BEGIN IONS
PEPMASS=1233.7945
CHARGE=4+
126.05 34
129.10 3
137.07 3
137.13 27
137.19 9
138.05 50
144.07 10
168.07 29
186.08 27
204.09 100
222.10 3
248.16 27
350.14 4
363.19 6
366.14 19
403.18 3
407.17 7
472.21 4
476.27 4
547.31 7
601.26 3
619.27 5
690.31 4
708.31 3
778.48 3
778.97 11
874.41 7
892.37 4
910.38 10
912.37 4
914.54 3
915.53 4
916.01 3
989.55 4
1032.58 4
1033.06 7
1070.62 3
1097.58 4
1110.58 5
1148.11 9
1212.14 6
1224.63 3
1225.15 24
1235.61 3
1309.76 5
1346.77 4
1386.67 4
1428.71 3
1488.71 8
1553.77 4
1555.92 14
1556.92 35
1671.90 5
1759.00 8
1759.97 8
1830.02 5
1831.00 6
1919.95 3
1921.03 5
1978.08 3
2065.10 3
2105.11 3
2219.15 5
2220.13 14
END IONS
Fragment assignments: no assignments
Putative peptide: no reliable match
Measured neutral mass: 4931.149 Da

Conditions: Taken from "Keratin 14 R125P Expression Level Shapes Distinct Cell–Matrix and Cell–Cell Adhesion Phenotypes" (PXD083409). The sample analysed here came from Homo sapiens. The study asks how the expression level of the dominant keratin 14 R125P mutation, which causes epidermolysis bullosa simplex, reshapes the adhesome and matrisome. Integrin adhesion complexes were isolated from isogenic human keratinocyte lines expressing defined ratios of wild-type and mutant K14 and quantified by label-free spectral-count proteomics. Sample conditions: material: integrin adhesion complexes from keratinocytes; time: 72 h culture; extract: DTBP-crosslinked integrin adhesion complex isolation, in-gel trypsin digestion. The proteins underwent trypsin digestion. What were the spectra measured on? Q Exactive HF.